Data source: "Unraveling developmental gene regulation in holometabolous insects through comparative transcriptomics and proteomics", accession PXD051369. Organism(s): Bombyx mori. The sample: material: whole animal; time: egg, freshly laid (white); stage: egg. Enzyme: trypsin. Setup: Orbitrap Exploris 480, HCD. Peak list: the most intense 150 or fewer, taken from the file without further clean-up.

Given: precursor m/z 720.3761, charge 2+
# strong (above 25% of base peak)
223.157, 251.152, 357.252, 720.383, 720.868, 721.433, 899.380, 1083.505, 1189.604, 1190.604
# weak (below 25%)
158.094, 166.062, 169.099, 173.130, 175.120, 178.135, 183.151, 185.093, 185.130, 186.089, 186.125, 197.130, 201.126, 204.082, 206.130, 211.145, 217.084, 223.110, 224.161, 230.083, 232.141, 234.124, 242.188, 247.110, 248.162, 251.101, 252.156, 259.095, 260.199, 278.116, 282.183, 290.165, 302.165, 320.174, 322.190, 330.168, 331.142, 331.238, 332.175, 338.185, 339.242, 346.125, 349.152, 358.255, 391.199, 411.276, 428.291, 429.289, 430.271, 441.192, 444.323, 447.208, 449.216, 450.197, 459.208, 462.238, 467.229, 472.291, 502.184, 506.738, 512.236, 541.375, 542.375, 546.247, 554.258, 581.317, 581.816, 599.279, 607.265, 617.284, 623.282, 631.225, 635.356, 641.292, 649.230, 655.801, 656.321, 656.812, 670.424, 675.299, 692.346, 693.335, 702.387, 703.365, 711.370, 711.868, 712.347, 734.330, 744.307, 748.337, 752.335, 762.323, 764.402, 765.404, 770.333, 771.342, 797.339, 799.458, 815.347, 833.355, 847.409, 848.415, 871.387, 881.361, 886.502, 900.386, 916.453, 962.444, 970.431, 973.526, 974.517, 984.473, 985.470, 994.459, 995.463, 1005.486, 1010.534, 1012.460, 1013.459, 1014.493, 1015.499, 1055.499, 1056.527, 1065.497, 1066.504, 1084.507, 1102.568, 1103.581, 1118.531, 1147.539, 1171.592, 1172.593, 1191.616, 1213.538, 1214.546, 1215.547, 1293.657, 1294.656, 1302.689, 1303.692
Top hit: HLSESSEELAPLK
Conf.: 99%
Close rivals: nothing close
PTMs: none
Theoretical neutral mass: 1438.7304 Da
Error: +5.0 ppm
From protein: UDP-glucose:glycoprotein glucosyltransferase (A0A8R2R505)
Taxon: Bombyx mori
Observed mass: 1438.738 Da
Explained peaks: y2 at 260.199 | y3 at 357.252 | y4 at 428.291 | y5 at 541.375 | y6 at 670.424 | y7 at 799.458 | y8 at 886.502 | y9 at 973.526 | y10 at 1102.568 | y11 at 1189.604 | y12 at 1302.689 | b2 at 251.152 | b3 at 338.185 | b4 at 467.229 | b5 at 554.258 | b6 at 641.292 | b7 at 770.333 | b8 at 899.380 | b8++ at 450.197 | b9 at 1012.460 | b9++ at 506.738 | b10 at 1083.505 | y2-H2O at 242.188 | y3-H2O at 339.242 | y11-H2O at 1171.592 | b3-H2O at 320.174 | b4-H2O at 449.216 | b6-H2O at 623.282 | b8-H2O++ at 441.192 | b9-H2O at 994.459 | b10-H2O at 1065.497 | a2 at 223.157 | a8 at 871.387 | a9 at 984.473 | precursor-H2O++ at 711.370 | precursor-NH3++ at 711.868 | precursor++ at 720.383 | int. AP at 169.099 | int. LS-CO at 173.130 | int. PL-CO at 183.151 | int. LA at 185.130 | int. LS at 201.126 | int. PL at 211.145 | int. SE at 217.084 | int. EE at 259.095 | int. LAP at 282.183 | int. LSE at 330.168 | int. SEE at 346.125 | int. SEEL at 459.208 | a2 M+1 at 224.161 | b2 M+1 at 252.156 | y3 M+1 at 358.255 | y5 M+1 at 542.375 | b7 M+1 at 771.342 | b8 M+1 at 900.386 | a9 M+1 at 985.470 | b9-H2O M+1 at 995.463 | b9 M+1 at 1013.459 | b10-H2O M+1 at 1066.504 | b10 M+1 at 1084.507 | y10 M+1 at 1103.581 | y11-H2O M+1 at 1172.593 | y11 M+1 at 1190.604 | y11 M+2 at 1191.616 | y12 M+1 at 1303.692